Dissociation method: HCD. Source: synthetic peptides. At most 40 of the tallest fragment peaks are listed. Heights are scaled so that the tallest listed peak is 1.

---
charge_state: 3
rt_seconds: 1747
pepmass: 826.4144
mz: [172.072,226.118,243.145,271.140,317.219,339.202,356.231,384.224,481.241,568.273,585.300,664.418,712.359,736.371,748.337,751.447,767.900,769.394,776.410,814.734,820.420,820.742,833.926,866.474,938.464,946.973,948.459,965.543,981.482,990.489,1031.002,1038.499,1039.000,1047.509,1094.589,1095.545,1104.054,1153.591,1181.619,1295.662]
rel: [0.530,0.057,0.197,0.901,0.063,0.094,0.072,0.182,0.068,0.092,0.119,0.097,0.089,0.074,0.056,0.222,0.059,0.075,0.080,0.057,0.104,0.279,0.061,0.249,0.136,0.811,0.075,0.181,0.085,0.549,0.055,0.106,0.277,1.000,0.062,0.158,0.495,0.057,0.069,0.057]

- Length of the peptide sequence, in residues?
  Peptide length = 23 residues.

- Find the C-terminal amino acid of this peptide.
  Lysine [K].

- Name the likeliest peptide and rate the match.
  GNVLNSPEDQKNSEVDSPLHAVK
Assignment confidence: 99%
Lower-ranked matches: none close

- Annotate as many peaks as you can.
  172.072	b2
243.145	a3
271.140	b3
317.219	y3
356.231	a4
384.224	b4
481.241	b5-NH3
568.273	b6-NH3
585.300	b6
664.418	y6
736.371	y20 3+
748.337	b14-NH3 2+
751.447	y7
767.900	y14-NH3 2+
769.394	y21 3+
776.410	y14 2+
820.420	parent-H2O 3+
820.742	parent-NH3 3+
833.926	y15 2+
866.474	y8
938.464	y17-NH3 2+
946.973	y17 2+
965.543	y9
981.482	y18-H2O 2+
990.489	y18 2+
1038.499	y19-H2O 2+
1039.000	y19-NH3 2+
1047.509	y19 2+
1094.589	y10
1095.545	y20-NH3 2+
1104.054	y20 2+
1153.591	y21 2+
1181.619	y11
1295.662	y12